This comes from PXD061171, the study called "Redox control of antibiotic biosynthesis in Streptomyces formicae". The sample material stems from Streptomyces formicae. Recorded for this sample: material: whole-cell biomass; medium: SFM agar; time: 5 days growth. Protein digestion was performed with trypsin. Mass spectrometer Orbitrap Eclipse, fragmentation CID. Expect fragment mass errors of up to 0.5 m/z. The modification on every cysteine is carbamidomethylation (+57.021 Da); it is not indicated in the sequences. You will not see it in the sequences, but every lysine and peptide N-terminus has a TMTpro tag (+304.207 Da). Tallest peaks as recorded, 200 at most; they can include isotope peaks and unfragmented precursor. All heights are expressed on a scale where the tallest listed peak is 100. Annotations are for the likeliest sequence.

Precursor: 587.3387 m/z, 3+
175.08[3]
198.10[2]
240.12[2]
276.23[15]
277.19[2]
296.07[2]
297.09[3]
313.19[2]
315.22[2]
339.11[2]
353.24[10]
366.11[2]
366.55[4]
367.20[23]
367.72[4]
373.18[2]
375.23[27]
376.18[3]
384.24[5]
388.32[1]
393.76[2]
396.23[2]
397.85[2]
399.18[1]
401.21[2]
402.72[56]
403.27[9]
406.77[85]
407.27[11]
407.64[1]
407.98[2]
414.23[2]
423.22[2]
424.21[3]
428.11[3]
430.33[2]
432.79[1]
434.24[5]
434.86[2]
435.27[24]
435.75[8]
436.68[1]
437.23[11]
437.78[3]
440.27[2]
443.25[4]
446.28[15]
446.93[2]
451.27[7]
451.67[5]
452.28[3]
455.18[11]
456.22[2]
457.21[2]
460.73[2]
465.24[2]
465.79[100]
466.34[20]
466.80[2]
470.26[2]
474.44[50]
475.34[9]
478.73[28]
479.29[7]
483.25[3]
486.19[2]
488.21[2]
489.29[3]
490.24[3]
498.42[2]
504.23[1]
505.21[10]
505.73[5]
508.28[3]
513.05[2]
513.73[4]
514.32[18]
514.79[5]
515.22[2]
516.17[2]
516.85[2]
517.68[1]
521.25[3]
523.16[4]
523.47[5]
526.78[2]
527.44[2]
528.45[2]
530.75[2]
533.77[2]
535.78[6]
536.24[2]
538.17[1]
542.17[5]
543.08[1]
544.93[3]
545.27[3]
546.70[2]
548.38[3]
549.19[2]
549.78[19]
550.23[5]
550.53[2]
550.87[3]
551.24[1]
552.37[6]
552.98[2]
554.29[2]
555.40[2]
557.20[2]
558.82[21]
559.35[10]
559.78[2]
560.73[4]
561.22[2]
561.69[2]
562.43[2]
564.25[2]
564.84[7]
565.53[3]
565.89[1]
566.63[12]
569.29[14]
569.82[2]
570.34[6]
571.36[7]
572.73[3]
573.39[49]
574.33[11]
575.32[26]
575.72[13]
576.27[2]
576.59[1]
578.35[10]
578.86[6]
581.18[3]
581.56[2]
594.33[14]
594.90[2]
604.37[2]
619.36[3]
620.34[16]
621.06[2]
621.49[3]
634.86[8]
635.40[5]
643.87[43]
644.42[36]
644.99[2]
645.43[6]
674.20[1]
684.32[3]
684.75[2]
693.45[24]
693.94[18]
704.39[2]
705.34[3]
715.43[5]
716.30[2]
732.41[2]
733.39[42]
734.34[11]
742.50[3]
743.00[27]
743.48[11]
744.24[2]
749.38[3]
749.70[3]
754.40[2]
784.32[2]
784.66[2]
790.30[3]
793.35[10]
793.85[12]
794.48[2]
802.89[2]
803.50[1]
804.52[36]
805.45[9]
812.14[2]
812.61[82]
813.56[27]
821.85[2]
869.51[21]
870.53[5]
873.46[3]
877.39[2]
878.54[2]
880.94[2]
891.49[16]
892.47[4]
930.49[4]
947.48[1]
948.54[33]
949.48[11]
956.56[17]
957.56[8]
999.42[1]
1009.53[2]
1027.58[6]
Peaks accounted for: 175.08 (y1 +R); 276.23 (y2 +T); 375.23 (y3 +V); 474.44 (y4 +V); 573.39 (y5 +V); 644.42 (y6 +A); 812.61 (y8 +PA); 406.77 (y8 2+); 869.51 (y9 +G); 435.27 (y9 2+); 956.56 (y10 +S); 478.73 (y10 2+); 434.24 (b1 +E); 620.34 (b2 +W); 733.39 (b3 +L); 804.52 (b4 +A); 402.72 (b4 2+); 891.49 (b5 +S); 948.54 (b6 +G); 558.82 (b8 2+ +PA); 594.33 (b9 2+ +A); 643.87 (b10 2+ +V); 693.45 (b11 2+ +V); 743.00 (b12 2+ +V); 873.46 (b5-H2O); 930.49 (b6-H2O); 549.78 (b8-H2O 2+); 514.32 (y11 2+ or b7-H2O 2+); 376.18 (y3 iso1); 475.34 (y4 iso1); 574.33 (y5 iso1); 734.34 (b3 iso1); 805.45 (b4 iso1); 813.56 (y8 iso1); 870.53 (y9 iso1); 892.47 (b5 iso1); 949.48 (b6 iso1); 957.56 (y10 iso1)
Suggested sequence: EWLASGPAAVVVTR
Conf.: 0.99
Formula: C74[13C]7H131N19[15N]2O22 | Intensity explained: 55% | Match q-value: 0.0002 | Protein: Fructokinase (KY5_1884, A0A291Q5M0) | Position in protein: 211-224 | Protein's organism: Streptomyces formicae | Neutral mass: 1758.994 Da